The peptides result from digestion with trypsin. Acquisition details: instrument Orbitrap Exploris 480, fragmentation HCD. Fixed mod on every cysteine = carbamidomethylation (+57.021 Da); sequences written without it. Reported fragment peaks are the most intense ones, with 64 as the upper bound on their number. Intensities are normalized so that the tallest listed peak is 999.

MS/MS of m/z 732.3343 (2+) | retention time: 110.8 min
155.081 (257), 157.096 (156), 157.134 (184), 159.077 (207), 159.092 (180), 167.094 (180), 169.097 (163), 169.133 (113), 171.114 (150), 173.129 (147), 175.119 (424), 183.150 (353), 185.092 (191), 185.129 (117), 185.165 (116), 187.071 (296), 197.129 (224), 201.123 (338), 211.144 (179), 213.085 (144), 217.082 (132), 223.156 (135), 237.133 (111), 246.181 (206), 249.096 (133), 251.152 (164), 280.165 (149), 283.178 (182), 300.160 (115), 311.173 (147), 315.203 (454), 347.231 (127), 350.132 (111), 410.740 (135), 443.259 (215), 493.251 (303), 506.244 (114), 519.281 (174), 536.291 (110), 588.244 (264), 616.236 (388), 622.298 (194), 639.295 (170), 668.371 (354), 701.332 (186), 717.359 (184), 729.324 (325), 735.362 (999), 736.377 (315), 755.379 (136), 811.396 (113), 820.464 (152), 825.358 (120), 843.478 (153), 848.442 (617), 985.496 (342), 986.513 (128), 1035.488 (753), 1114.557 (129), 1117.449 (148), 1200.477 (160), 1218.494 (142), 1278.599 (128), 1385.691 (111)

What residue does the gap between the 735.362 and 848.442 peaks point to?
Gap: 113.080 | Match: leucine or isoleucine (L/I) | Residue mass: 113.084

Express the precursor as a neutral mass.
That works out to 1462.654 Da: (m/z − 1.00728) × 2.

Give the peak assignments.
| m/z | ion |
|---|---|
| 735.362 | y(7) |
| 848.442 | y(8) |
| 616.236 | b(5) |
| 985.496 | y(9) |
| 729.324 | b(6) |
| 493.251 | y(9)(2+) |
| 187.071 | b(2) |
| 588.244 | a(5) |
| 159.077 | a(2) |
| 246.181 | y(2) |
| 701.332 | a(6) |
| 519.281 | y(5) |
| 639.295 | y(11)(2+) |
| 1200.477 | b(11)-H2O |
| 1117.449 | b(10) |
| 1218.494 | b(11) |
| 1114.557 | y(10) |
| 347.231 | y(3) |
| 350.132 | b(3) |

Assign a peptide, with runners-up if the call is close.
GEYEHISEGDTVK
Assignment confidence: 99%

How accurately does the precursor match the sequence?
m/z calculated: 732.3361. Resulting error: -2.4 ppm.